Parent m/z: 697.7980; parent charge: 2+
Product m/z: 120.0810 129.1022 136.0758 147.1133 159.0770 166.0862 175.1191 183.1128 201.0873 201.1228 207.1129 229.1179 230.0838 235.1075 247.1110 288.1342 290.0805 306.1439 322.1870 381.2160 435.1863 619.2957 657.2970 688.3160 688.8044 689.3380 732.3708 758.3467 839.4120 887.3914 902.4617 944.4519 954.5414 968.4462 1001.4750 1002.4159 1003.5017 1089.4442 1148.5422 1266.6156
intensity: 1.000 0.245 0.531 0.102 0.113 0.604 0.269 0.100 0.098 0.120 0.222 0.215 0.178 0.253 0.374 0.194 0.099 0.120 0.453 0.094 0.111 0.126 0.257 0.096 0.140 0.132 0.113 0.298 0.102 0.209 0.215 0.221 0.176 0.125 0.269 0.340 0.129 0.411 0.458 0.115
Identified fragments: 175.1191 -> y1 +R, 322.1870 -> y2 +F, 657.2970 -> y5 +GYD, 758.3467 -> y6 +T, 887.3914 -> y7 +E, 1002.4159 -> y8 +D, 1089.4442 -> y9 +S, 159.0770 -> b2 +AS, 306.1439 -> b3 +F, 435.1863 -> y7-H2O++, 288.1342 -> b3-H2O, 207.1129 -> int SF-CO, 235.1075 -> int SF, 120.0810 -> immonium F, 136.0758 -> immonium Y
Candidate: ASFSDETGYDFR
Confidence: near certain, 99%
Elemental formula: C61H83N15O23
Theoretical neutral mass: 1393.5786 Da
Mass error: +2.0 ppm
Bond coverage: 8 of 11
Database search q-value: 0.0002
Neutral mass: 1393.581 Da

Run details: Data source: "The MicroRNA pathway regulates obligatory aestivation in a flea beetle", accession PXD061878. Organism of origin: Psylliodes chrysocephalus. Sample conditions: material: whole body, adult females (pool of 4). The protein sample was treated with trypsin for digestion. Setup: Q Exactive, HCD.